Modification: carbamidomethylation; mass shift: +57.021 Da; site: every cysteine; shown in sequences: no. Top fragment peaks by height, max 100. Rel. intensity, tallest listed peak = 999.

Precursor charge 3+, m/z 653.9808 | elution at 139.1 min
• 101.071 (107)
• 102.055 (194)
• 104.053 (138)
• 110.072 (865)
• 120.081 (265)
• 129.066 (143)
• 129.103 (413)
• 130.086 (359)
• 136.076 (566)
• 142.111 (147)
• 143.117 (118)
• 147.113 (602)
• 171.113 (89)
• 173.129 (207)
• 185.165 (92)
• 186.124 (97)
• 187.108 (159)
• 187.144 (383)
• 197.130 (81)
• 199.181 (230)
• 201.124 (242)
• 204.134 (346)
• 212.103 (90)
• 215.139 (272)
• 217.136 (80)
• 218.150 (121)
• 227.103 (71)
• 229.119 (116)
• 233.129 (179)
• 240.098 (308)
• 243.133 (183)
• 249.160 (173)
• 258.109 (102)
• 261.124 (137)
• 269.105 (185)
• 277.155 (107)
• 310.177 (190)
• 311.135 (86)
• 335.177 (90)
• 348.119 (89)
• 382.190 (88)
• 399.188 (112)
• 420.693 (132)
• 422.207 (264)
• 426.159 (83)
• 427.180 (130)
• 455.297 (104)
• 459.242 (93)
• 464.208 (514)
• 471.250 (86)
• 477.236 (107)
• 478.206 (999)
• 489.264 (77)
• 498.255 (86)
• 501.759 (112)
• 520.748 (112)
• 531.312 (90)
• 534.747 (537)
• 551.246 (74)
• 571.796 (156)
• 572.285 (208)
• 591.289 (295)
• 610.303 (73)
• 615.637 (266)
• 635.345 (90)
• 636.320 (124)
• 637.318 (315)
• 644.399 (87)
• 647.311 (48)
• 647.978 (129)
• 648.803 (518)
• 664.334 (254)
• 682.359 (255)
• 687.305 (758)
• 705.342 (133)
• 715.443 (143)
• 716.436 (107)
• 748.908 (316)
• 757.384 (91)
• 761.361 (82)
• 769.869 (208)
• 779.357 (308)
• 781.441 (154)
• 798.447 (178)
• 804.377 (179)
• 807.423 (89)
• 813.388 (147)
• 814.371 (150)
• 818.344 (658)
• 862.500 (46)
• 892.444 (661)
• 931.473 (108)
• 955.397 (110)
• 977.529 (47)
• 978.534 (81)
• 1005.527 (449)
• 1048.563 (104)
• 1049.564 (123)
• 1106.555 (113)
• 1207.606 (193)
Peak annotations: {"y_1 +K": 147.113, "y_2 +G": 204.134, "y_3 +M": 335.177, "y_4 +S": 422.207, "y_5 +E": 551.246, "y_6 +L": 664.334, "y_7 +D": 779.357, "y_8 +L": 892.444, "y_9 +L": 1005.527, "y_10++ +H": 571.796, "y_11++ +M": 637.318, "y_16+++": 615.637, "b_5": 572.285, "b_6 +D": 687.305, "b_7 +M": 818.344, "b_8 +H": 955.397, "b_8++": 478.206, "b_9++ +L": 534.747, "b_10++ +L": 591.289, "b_11++ +D": 648.803, "b_12++ +L": 705.342, "b_13++ +E": 769.869, "b_14++ +S": 813.388, "y_1-H2O": 129.103, "y_1-NH3": 130.086, "y_2-H2O": 186.124, "y_6-NH3": 647.311, "b_14-H2O++": 804.377, "a_2": 187.108, "prec-H2O+++": 647.978, "int LD-CO": 201.124, "int LE-CO": 215.139, "int LD": 229.119, "int LE": 243.133, "int MH": 269.105, "int ESM": 348.119, "int MHL": 382.190, "immonium E": 102.055, "immonium M": 104.053, "immonium H": 110.072}
Matches:
1. DVRNSDMHLLDLESMGK (0.99)
Mods: none
Formula: C80H134N24O29S2
Monoisotopic mass: 1958.9190 Da
Mass error: +0.8 ppm
Matched intensity: 58%
Bonds covered: 13 of 16
Source protein: Rab GTPase-activating protein 1 (RABGAP1, Q9Y3P9)
Taxon: Homo sapiens

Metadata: The sample was taken from Homo sapiens. Sample details: material: colorectal tissue, microdissected cells (FFPE); clinical group: adenoma. Protein cleavage by trypsin. Fragmented using HCD.